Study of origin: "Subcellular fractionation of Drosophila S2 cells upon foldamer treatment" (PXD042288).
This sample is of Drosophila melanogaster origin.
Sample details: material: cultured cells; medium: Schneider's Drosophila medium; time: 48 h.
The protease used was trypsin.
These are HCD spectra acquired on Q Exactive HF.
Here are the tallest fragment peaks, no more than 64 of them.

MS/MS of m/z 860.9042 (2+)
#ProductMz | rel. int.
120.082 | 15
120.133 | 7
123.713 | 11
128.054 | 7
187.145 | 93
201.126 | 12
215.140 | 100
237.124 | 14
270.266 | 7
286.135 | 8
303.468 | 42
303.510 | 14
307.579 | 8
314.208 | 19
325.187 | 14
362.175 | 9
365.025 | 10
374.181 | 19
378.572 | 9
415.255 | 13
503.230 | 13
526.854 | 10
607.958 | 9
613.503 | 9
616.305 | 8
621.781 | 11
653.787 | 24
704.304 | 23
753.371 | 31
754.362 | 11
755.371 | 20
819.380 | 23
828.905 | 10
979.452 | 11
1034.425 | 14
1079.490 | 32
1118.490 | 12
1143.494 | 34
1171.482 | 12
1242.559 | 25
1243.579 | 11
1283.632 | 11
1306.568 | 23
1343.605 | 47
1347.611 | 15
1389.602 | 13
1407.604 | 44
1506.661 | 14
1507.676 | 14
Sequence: TLVTYM[+15.9949]QDHLEHFA [0.99]
Elemental formula: C77H113N19O24S; Calculated mass: 1719.7927 Da; Share of listed intensity explained: 70%; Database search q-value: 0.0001; Species: Drosophila melanogaster; Stretches of unproven order: T1-L2, M6-D8, F13-A14
Assigned peaks:
F immonium 120.082
a2 187.145
internal VT 201.126
b2 215.140
y2 237.124
b3 314.208
y3 374.181
b4 415.255
y4 503.230
y5 616.305
y10-CH4SO++ 621.781
y10++ 653.787
y11++ 704.304
y6 753.371
p-CH4SO++ 828.905
y9-CH4SO 1079.490
y9 1143.494
y10-CH4SO 1242.559
b11-CH4SO 1283.632
y10 1306.568
y11-CH4SO 1343.605
b11 1347.611
y11-H2O 1389.602
y11 1407.604
y12 1506.661
y12 13C 1507.676